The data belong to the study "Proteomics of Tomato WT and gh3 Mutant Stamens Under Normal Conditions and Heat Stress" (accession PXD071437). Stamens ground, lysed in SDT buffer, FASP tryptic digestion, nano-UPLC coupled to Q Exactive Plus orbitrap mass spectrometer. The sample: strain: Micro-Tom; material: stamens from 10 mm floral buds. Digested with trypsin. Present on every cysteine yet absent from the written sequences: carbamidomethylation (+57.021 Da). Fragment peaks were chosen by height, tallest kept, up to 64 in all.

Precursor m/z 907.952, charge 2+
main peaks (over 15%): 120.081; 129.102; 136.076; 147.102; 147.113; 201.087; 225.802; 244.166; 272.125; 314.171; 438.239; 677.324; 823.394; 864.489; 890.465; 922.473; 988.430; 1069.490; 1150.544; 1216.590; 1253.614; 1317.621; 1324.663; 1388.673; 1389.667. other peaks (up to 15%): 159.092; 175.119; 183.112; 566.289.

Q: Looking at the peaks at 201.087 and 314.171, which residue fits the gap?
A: The two peaks differ by 113.084; this matches leucine or isoleucine (L/I), residue mass 113.084.

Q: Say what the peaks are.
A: y1 +K (147.113) | y4 +GSF (438.239) | y5 +Q (566.289) | y7 +EQ (823.394) | y8 +V (922.473) | y9 +M(+15.99) (1069.490) | y10 +F (1216.590) | y11 +T (1317.621) | y12 +A (1388.673) | b2 +EA (201.087) | b3 +L (314.171) | y1-H2O (129.102) | y6-NH3 (677.324) | y11-CH4SO (1253.614) | imm. F (120.081) | y12 13C (1389.667)

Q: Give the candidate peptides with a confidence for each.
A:
  EALLATFM(+15.99)VEQQGSFK	0.99

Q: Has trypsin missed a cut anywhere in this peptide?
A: Zero.

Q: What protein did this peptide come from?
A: Threonine dehydratase 2 biosynthetic, chloroplastic (TD2, P25306), residues 419 to 434.